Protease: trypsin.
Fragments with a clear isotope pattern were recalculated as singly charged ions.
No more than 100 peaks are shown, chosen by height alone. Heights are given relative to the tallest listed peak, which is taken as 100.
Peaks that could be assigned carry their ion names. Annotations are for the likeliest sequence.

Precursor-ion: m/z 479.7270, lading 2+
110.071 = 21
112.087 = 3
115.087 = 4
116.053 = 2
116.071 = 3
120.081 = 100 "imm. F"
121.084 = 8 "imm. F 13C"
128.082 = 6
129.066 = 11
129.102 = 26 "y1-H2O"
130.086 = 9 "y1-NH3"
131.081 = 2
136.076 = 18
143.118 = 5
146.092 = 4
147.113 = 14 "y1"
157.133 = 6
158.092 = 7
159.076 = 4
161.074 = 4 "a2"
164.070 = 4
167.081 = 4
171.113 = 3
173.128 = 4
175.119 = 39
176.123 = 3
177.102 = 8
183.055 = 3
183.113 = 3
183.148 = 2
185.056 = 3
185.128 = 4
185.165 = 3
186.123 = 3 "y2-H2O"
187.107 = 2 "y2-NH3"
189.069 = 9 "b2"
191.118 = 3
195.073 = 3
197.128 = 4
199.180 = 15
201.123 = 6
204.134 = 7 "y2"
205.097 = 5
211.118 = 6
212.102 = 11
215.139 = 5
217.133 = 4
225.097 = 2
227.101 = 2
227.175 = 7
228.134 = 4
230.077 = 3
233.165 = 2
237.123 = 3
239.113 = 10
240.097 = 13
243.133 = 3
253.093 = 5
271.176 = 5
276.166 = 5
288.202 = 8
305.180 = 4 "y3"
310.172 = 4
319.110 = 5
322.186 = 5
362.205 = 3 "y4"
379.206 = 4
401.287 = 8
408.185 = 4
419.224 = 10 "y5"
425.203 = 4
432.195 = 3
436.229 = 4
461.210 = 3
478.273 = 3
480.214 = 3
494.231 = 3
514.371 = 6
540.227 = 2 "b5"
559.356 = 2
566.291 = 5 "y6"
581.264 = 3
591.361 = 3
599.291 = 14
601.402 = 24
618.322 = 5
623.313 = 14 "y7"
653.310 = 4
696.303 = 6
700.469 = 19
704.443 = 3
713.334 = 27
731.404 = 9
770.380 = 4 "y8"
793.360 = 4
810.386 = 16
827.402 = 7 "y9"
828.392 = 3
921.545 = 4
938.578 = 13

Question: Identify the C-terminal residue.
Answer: Lysine, K.

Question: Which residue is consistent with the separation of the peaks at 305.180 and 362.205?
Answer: The gap amounts to 57.025; the matching residue is glycine (G) at residue mass 57.021.

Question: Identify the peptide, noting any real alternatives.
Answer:
1. MGFGFGGTGK	0.99

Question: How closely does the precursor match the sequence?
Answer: Error +1.7 ppm vs. calculated m/z 479.7262.

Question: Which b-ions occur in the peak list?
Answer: b2 and b5.